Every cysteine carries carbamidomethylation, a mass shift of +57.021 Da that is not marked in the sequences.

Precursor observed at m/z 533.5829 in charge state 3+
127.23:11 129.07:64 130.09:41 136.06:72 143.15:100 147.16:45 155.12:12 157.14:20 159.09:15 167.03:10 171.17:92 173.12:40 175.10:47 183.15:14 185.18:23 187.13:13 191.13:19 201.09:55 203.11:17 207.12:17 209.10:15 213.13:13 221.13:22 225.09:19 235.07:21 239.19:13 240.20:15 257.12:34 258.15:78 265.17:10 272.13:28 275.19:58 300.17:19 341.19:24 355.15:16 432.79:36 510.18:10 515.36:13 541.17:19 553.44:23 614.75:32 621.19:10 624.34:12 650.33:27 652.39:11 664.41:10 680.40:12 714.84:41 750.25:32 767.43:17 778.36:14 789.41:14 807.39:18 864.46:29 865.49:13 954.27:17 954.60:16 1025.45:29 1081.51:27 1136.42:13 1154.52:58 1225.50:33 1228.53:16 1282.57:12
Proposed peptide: VAEAFGEDRYADQK
Estimated confidence: 99%
Alternatives: nothing close
Formula: C69H103N19O25
Matched intensity: 41%
Bonds covered: 8 of 13
Protein match: J domain-containing protein (AB1Y20_019607, A0AB34JWD4)
Residues: 131-144
Interpreted peaks:
y1-H2O 129.07
immonium Y 136.06
a2 143.15
y1 147.16
b2 171.17
y2-H2O 257.12
a3 272.13
y2 275.19
b3 300.17
y9(2+) 541.17
y10(2+) 614.75
y5 624.34
y11(2+) 650.33
y12(2+) 714.84
y13(2+) 750.25
y9 1081.51
y10 1228.53

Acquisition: The sample was sourced from Prymnesium parvum. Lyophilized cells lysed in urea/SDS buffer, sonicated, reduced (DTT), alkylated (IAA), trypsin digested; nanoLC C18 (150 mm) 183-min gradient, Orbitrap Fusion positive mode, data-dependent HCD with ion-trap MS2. Conditions of this sample: strain: 12B1; material: lyophilized cell pellet; extract: tryptic peptides (urea/SDS lysate). Digestion of the proteins employed trypsin. MS/MS on Orbitrap Fusion, fragmentation by HCD. The fragment scans are low resolution (about ±0.5 m/z).